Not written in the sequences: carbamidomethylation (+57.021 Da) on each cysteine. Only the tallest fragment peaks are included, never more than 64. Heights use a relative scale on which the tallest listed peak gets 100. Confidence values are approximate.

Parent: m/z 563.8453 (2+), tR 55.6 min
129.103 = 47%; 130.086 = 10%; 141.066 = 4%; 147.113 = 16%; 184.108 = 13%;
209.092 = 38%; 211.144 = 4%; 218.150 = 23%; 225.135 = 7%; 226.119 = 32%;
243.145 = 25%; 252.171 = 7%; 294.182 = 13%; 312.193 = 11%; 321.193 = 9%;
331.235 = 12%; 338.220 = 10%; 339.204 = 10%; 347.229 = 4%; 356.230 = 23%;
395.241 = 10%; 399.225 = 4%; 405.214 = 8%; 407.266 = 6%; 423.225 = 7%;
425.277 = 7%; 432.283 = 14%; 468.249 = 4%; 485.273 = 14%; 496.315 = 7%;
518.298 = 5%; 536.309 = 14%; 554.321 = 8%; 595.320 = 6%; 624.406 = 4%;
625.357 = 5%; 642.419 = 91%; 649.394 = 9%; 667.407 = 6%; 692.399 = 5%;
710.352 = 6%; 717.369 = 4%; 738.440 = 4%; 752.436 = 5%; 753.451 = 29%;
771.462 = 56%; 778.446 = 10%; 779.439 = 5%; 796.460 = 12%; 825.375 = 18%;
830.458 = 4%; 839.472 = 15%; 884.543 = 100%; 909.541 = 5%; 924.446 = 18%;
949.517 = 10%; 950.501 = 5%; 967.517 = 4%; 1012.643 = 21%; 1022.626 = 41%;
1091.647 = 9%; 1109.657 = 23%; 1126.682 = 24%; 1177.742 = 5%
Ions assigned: y1 +K = 147.11, y2 +A = 218.15, y3 +I = 331.24, y4 +T = 432.28, y6 +PL = 642.42, y7 +E = 771.46, y8 +L = 884.54, y9 +K = 1012.64, b2 +NK = 243.15, b3 +L = 356.23, b4 +E = 485.27, b7 +PLT = 796.46, b8 +I = 909.54, y1-H2O = 129.10, y1-NH3 = 130.09, y6-H2O = 624.41, y7-H2O = 753.45, b2-H2O = 225.14, b2-NH3 = 226.12, b3-H2O = 338.22, b3-NH3 = 339.20, b4-NH3 = 468.25, b7-H2O = 778.45, precursor = 1126.68, int(PL) = 211.14, int(PLT-H2O) = 294.18, int(PLT) = 312.19, int(PLTI) = 425.28, int(PLTIA) = 496.32
Best match: NKLEPLTIAK - 99%
Modifications: none
Formula: C51H91N13O15
Monoisotopic mass: 1125.6758 Da
Precursor mass error: +0.3 ppm
Explained intensity: 65%
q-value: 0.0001
Precursor neutral mass: 1125.676 Da
Residues the ladder does not order: P5-L6

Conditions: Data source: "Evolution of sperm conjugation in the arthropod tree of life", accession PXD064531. Sample details: organism: Cuerna striata; material: spermatostyles (pooled from several males); extract: SDS-PAGE gel slice, in-gel tryptic digest; fraction: gel slice 3. Proteins were subjected to digestion with trypsin. Mass spectrometer used: Orbitrap Fusion Lumos.